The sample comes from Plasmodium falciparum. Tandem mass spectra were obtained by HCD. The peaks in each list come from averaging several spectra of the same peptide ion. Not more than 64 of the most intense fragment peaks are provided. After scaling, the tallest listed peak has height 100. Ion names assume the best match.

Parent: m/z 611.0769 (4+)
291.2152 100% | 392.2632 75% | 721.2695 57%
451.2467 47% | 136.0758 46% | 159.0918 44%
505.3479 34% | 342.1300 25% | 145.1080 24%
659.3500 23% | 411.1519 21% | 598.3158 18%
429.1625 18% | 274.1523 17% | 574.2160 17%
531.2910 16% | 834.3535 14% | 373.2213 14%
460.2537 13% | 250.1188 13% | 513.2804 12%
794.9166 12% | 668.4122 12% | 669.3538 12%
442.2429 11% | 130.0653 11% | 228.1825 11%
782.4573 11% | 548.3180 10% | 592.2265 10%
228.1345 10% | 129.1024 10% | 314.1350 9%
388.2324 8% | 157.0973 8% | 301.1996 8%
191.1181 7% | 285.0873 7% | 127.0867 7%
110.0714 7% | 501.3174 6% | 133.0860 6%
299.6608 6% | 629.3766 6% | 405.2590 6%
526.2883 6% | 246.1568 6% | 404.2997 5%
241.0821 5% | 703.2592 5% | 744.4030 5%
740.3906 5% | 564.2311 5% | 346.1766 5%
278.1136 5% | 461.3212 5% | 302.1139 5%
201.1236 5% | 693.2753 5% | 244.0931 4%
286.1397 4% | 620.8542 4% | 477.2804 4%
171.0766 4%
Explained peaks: 145.11 tag ion | 159.09 imm W | 246.16 a1 | 274.15 b1 | 291.22 y1 | 299.66 y3++ | 373.22 b2 | 442.24 b3-H2O | 451.25 y2 | 460.25 b3 | 501.32 int LK[iTRAQ4plex]D | 513.28 b4-H2O | 531.29 b4 | 598.32 y3 | 620.85 y8++ | 629.38 int DQLK[iTRAQ4plex] | 659.35 b5 | 669.35 y4 | 740.39 y5 | 794.92 b11++
Best match: [iTRAQ4plex]-EVSAQWDQLK[iTRAQ4plex]DLAAFC[Carbamidomethyl]K[iTRAQ4plex]
How sure: 0.99
Mods: an iTRAQ 4-plex tag on the N-terminus, an iTRAQ 4-plex tag on K10, carbamidomethylation on C16 and an iTRAQ 4-plex tag on K17 | Intensity explained: 42% | Cleavages seen: 12 of 16 | Order not fixed by the main ion series: W6-L9, K10-D11